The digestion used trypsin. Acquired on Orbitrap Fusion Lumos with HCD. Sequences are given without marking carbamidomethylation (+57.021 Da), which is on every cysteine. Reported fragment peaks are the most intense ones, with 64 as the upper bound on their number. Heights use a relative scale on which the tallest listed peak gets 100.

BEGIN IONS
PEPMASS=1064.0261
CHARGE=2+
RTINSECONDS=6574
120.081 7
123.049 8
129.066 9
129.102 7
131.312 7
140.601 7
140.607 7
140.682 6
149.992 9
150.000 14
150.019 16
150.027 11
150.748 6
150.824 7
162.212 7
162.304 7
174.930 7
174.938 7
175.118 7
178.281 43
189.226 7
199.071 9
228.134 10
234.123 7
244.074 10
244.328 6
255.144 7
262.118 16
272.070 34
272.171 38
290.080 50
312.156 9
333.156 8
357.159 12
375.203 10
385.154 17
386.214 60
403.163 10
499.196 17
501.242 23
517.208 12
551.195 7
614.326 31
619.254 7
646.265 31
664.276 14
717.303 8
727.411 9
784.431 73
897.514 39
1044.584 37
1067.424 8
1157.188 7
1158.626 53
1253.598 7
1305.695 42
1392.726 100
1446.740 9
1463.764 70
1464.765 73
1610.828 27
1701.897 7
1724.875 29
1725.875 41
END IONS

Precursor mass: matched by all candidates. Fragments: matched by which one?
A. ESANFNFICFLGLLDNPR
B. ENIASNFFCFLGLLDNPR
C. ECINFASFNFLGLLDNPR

Answer: C, ECINFASFNFLGLLDNPR.

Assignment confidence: very likely, 90%
Identified fragments:
120.08,immonium F
175.12,y1
228.13,IN internal
234.12,NF-CO internal
255.14,y2-NH3
262.12,NF internal
272.07,b2-H2O
272.17,y2
290.08,b2
333.16,NFA internal
375.20,INF internal
385.15,b3-H2O
386.21,y3
403.16,b3
499.20,b4-H2O
501.24,y4
517.21,b4
614.33,y5
646.27,b5-H2O
664.28,b5
717.30,b6-H2O
727.41,y6
784.43,y7
897.51,y8
1044.58,y9
1158.63,y10
1305.70,y11
1392.73,y12
1446.74,y13-NH3
1463.76,y13
1464.77,y13 iso1
1610.83,y14
1724.88,y15
1725.88,y15 iso1